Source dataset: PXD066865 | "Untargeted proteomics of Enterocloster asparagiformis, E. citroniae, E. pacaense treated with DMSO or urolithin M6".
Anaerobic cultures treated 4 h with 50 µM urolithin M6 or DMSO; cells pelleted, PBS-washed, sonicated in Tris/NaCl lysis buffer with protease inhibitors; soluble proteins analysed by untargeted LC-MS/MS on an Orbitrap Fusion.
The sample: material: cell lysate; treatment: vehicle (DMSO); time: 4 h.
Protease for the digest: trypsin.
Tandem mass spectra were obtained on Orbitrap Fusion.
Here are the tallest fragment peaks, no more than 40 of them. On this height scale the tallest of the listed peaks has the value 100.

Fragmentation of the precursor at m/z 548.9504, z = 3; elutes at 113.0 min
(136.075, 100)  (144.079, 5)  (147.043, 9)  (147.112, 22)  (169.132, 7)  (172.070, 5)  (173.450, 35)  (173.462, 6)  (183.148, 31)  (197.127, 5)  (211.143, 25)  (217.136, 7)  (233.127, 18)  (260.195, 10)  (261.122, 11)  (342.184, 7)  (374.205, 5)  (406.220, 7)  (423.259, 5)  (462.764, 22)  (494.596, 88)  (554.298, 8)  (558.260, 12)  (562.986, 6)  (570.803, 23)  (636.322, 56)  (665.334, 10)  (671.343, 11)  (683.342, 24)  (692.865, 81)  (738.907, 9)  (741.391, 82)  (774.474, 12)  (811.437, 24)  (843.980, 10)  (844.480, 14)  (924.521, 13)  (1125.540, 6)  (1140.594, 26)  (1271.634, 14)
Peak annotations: 147.112: y1 +K, 260.195: y2 +L, 423.259: y3 +Y, 554.298: y4 +M, 683.342: y5 +E, 811.437: y6 +K, 406.220: y6^2, 924.521: y7 +I, 462.764: y7^2, 1140.594: y9 +SE, 570.803: y9^2, 1271.634: y10 +M, 636.322: y10^2, 692.865: y11^2 +L, 741.391: y12^2 +P, 494.596: y12^3, 261.122: b2 +YP, 374.205: b3 +L, 665.334: y5-18, 233.127: a2, 183.148: int(PL-28), 211.143: int(PL), 342.184: int(PLM), 558.260: int(PLMSE), 671.343: int(PLMSEI), 136.075: imm. Y
Likeliest peptide: YPLMSEIKEMYLK
Assignment confidence: secure, 99%
Lower-ranked matches: none
Mods: none
Calculated mass: 1643.8303 Da
Error: -0.6 ppm
Explained intensity: 84%
Neutral mass: 1643.829 Da
Order not shown by the fragments: S5-E6